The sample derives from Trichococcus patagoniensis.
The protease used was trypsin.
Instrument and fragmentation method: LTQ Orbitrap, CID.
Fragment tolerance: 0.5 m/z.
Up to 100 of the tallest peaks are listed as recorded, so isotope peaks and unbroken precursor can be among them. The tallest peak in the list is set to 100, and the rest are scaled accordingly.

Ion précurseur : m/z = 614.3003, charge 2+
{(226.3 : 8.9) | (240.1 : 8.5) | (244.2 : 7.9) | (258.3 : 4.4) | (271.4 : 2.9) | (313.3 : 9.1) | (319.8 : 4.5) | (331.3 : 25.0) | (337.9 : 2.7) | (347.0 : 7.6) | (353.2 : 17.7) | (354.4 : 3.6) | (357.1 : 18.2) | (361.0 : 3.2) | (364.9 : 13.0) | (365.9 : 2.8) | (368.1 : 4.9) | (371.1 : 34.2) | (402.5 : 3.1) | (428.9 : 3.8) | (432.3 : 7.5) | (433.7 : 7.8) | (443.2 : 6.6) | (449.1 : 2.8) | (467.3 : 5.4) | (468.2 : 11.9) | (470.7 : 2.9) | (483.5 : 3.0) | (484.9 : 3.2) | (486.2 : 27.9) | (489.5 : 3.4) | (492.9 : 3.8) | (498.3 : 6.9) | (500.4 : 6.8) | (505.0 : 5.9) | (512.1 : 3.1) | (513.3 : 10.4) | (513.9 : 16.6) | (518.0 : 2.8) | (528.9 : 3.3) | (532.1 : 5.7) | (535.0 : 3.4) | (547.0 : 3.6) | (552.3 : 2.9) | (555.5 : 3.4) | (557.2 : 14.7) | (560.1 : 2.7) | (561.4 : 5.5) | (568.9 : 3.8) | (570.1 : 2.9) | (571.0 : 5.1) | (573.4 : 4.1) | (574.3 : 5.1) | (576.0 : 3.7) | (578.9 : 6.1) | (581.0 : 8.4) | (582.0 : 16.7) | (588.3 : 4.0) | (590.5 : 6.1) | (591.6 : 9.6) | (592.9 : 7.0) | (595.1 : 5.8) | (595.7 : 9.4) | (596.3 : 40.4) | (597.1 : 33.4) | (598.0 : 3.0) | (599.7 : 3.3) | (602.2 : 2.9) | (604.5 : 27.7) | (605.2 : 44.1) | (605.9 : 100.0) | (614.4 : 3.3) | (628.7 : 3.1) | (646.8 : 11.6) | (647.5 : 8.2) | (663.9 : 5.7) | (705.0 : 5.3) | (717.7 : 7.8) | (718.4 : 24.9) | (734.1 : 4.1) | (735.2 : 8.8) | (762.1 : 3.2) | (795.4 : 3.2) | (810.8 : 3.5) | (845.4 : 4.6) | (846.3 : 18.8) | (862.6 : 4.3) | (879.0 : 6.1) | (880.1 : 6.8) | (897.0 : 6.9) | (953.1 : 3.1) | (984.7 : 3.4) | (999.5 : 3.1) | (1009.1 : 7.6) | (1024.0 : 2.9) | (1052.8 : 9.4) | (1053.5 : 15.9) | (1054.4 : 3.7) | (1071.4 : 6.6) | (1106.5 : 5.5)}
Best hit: NSYQAGFERR (confidence 0.99)
Elemental formula: C52H78N18O17 | Calculated monoisotopic mass: 1226.5792 Da | Error: +5.5 ppm | From protein: NADPH-glutathione reductase (C8U37_10558, A0A2T5IMX3) | Stretches of unproven order: A5-E8
Fragment ions: y2-H2O 313.3, y2 331.3, b3 364.9, b3 13C 365.9, y8²⁺ 513.9, y9²⁺ 557.2, p-H2O²⁺ 605.2, y6-NH3 718.4, y6 735.2, y7-H2O 845.4, b9 1053.5, b9 13C 1054.4